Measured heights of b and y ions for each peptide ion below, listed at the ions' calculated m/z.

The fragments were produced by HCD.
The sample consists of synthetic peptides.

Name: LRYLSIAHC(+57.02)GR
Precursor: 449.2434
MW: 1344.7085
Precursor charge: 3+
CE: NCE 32
913.4672|0.010 "y8"
817.4930|0.430 "b7"
746.4559|0.370 "b6"
713.3511|0.060 "y6"
633.3719|0.860 "b5"
616.8195|0.010 "y10 2+"
600.2671|0.700 "y5"
557.7949|0.010 "b9 2+"
546.3398|0.160 "b4"
538.7689|0.030 "y9 2+"
529.2300|0.970 "y4"
477.7796|0.030 "b8 2+"
457.2373|0.010 "y8 2+"
433.2558|0.080 "b3"
400.6952|0.050 "y7 2+"
392.1711|1.000 "y3"
357.1792|0.030 "y6 2+"
317.1896|0.080 "b5 2+"
300.6372|0.250 "y5 2+"
270.1924|0.080 "b2"
265.1186|0.810 "y4 2+"
232.1404|0.140 "y2"
175.1190|0.140 "y1"

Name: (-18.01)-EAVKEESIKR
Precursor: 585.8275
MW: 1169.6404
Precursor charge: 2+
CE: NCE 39
996.5360|0.010 "b9"
988.5786|0.020 "y8"
889.5101|0.290 "y7"
761.4152|1.000 "y6"
755.3570|0.010 "b7"
668.3250|0.040 "b6"
632.3726|0.640 "y5"
539.2824|0.180 "b5"
530.3115|0.010 "y9 2+"
503.3300|0.420 "y4"
494.7929|0.070 "y8 2+"
445.2587|0.380 "y7 2+"
416.2980|0.080 "y3"
410.2398|0.030 "b4"
381.2112|0.010 "y6 2+"
303.2139|0.130 "y2"
282.1448|0.030 "b3"
183.0764|0.040 "b2"
175.1190|0.660 "y1"

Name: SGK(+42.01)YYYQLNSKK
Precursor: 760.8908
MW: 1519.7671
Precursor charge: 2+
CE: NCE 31
1206.6154|0.590 "y9"
1043.5520|0.640 "y8"
880.4887|0.440 "y7"
717.4254|0.160 "y6"
688.8641|0.090 "y10 2+"
641.2930|0.060 "b5"
603.8113|0.020 "y9 2+"
589.3668|0.150 "y5"
478.2296|0.140 "b4"
476.2827|0.150 "y4"
362.2398|0.100 "y3"
315.1663|1.000 "b3"
275.2078|0.020 "y2"
147.1128|0.030 "y1"

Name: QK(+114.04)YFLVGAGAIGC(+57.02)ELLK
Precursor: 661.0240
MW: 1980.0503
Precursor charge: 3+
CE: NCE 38
1149.6051|0.030 "b10"
1088.5769|0.140 "y11"
1078.5680|0.030 "b9"
1031.5554|0.050 "y10"
1021.5466|0.020 "b8"
960.5182|0.250 "y9"
950.5094|0.080 "b7"
903.4968|0.090 "y8"
893.4880|0.060 "b6"
832.4597|0.380 "y7"
794.4196|0.160 "b5"
719.3756|1.000 "y6"
681.3355|0.050 "b4"
662.3542|0.140 "y5"
660.3589|0.050 "b12 2+"
539.7877|0.020 "b9 2+"
534.2671|0.060 "b3"
511.2769|0.020 "b8 2+"
502.3235|0.110 "y4"
416.7335|0.020 "y7 2+"
397.7134|0.020 "b5 2+"
373.2809|0.100 "y3"
371.2037|0.060 "b2"
260.1969|0.150 "y2"
187.1441|0.020 "y3 2+"
147.1128|0.180 "y1"

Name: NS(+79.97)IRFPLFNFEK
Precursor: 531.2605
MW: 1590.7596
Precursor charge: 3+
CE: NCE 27
908.4390|0.060 "b7"
894.4720|0.110 "y7"
797.4192|0.210 "y6"
739.3656|0.130 "y11 2+"
698.3021|0.270 "b5"
684.3351|1.000 "y5"
655.8664|0.230 "y10 2+"
599.3244|0.150 "y9 2+"
585.2788|0.020 "b9 2+"
551.2338|0.060 "b4"
537.2667|0.320 "y4"
454.7231|0.030 "b7 2+"
447.7396|0.140 "y7 2+"
423.2238|0.090 "y3"
398.1811|0.080 "b6 2+"
349.6547|0.060 "b5 2+"
342.6712|0.110 "y5 2+"
282.0486|0.050 "b2"
276.1554|0.030 "y2"
276.1205|0.020 "b4 2+"
147.1128|0.070 "y1"

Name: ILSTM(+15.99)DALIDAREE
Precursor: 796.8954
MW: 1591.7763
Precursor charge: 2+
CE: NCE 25
1366.6155|0.210 "y12"
1279.5835|0.100 "y11"
1178.5358|0.140 "y10"
1031.5004|0.270 "y9"
974.5227|0.050 "b9"
916.4734|0.240 "y8"
861.4387|0.120 "b8"
845.4363|0.430 "y7"
748.3546|0.170 "b7"
732.3522|0.740 "y6"
683.8114|0.120 "y12 2+"
677.3174|0.120 "b6"
640.2953|0.240 "y11 2+"
619.2682|0.910 "y5"
589.7715|0.040 "y10 2+"
562.2905|0.090 "b5"
504.2412|0.260 "y4"
415.2551|0.040 "b4"
314.2074|0.240 "b3"
227.1754|1.000 "b2"

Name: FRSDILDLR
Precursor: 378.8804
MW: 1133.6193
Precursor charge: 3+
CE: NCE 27
732.4039|0.010 "b6"
619.3198|0.650 "b5"
516.3140|0.270 "y4"
506.2358|1.000 "b4"
403.2299|0.680 "y3"
391.2088|0.010 "b3"
304.1768|0.020 "b2"
288.2030|0.680 "y2"
258.6606|0.050 "y4 2+"
253.6215|0.100 "b4 2+"
175.1190|0.100 "y1"